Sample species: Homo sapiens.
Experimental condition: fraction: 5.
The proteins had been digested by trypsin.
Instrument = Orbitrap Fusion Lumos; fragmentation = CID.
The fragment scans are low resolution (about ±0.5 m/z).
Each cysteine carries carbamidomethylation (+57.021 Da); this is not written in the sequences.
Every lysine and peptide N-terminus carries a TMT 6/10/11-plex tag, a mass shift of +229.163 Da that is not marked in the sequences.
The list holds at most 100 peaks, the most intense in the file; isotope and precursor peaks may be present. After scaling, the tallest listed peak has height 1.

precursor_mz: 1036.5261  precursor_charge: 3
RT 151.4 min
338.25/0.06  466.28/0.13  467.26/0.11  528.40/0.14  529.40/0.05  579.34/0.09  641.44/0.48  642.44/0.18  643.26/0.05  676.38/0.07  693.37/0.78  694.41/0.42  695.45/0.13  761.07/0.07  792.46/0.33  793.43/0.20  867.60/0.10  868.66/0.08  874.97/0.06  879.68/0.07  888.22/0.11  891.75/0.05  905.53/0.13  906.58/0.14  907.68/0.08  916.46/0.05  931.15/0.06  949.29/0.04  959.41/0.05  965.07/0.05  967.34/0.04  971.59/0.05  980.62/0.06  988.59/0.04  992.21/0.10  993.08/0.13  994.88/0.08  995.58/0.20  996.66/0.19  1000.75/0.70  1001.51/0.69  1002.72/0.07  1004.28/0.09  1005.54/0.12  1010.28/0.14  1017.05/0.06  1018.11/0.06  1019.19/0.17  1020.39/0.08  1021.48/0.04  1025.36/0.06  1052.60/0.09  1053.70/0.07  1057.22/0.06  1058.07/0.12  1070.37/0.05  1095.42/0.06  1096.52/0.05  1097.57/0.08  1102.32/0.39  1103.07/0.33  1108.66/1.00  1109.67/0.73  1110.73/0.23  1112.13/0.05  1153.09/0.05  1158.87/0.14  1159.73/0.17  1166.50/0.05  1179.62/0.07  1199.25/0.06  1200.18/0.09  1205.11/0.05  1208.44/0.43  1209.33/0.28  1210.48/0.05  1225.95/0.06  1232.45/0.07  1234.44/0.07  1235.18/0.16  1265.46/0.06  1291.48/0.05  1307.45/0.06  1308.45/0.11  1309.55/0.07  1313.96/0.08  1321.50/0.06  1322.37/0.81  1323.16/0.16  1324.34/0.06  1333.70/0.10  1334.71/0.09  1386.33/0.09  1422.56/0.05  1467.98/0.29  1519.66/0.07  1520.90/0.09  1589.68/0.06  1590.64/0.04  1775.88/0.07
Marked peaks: b(8) = 1108.66 | y(5) = 693.37 | b(8) isotope = 1109.67 | y(15) 2+ = 1000.75 | b(4) = 641.44 | b(18) 2+ = 1208.44 | y(5) isotope = 694.41 | b(16) 2+ = 1102.32 | y(6) = 792.46 | b(7) = 995.58 | y(6) isotope = 793.43 | b(4) isotope = 642.44 | b(17) 2+ = 1158.87 | b(3) = 528.40 | y(3) = 466.28 | y(7) = 905.53 | y(13) 2+ = 888.22 | b(10) = 1333.70 | b(6) = 867.60 | b(10) isotope = 1334.71 | y(8) = 1052.60 | y(4) = 579.34 | y(8) isotope = 1053.70 | y(5)-NH3 = 676.38 | y(2) = 338.25 | b(18)-H2O 2+ = 1199.25 | y(16) 2+ = 1057.22 | y(9) = 1166.50 | b(14) 2+ = 971.59 | y(17)-H2O 2+ = 1112.13 | b(3) isotope = 529.40
Peptide: ALNIPEQLPQWDM(ox)CNFLVNLQYR - confident
Modified residues: oxidation on M13; Formula: C137[13C]4H216N35[15N]O39S2; Theoretical neutral mass: 3106.5571 Da; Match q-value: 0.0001; Protein match: Lysosomal protective protein (CTSA, P10619); Position in protein: 349-371; Taxon: Homo sapiens; Measured neutral mass: 3106.556 Da; Residues whose order the peaks leave open: A1-N3, P5-E6, P9-Q10, W11-C14, Y22-R23